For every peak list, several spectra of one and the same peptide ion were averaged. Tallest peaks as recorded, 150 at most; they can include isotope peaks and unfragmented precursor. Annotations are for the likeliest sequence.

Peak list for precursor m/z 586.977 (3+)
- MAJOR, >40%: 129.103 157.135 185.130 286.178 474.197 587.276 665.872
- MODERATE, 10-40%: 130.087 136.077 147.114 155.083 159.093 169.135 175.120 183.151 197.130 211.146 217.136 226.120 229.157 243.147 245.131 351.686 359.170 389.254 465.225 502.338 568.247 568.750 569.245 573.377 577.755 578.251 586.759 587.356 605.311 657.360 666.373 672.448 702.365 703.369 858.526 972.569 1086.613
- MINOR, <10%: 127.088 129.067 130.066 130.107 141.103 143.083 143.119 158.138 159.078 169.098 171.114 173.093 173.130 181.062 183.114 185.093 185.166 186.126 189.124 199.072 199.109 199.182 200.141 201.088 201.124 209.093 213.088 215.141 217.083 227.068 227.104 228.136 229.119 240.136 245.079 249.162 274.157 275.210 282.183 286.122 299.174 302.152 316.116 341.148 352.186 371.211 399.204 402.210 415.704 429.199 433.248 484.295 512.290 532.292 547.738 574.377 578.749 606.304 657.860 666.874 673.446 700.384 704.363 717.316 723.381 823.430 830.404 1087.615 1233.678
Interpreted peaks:
- y1, 147.11
- y2, 275.21
- y3, 389.25
- y4, 502.34
- y5, 573.38
- y6, 672.45
- y7, 858.53
- y8, 972.57
- y9, 1086.61
- y10, 1233.68
- y11(2+), 665.87
- y12(2+), 723.38
- y14(2+), 823.43
- b2, 185.13
- b4, 429.20
- y1-H2O, 129.10
- y1-NH3, 130.09
- y11-NH3(2+), 657.36
- a2, 157.14
- a3, 286.18
- internal ALN, 299.17
- internal AED, 316.12
- internal PFN, 359.17
- internal DPFN, 474.20
- W immonium, 159.09
- y1-H2O+i, 130.11
- a2+i, 158.14
- y5+i, 574.38
- y11-NH3(2+)+i, 657.86
- y11(2+)+i, 666.37
- y11(2+)+2i, 666.87
- y6+i, 673.45
- y9+i, 1087.62
Plausible peptides: {"LAEDPFNNWVALNKK": 0.99}
Theoretical neutral mass: 1757.9101 Da
Explained intensity: 46%
Bond coverage: 14 of 14
Organism: Escherichia coli
Order not fixed by the main ion series: none

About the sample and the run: The biological material was derived from Escherichia coli. Tandem mass spectra were obtained by HCD.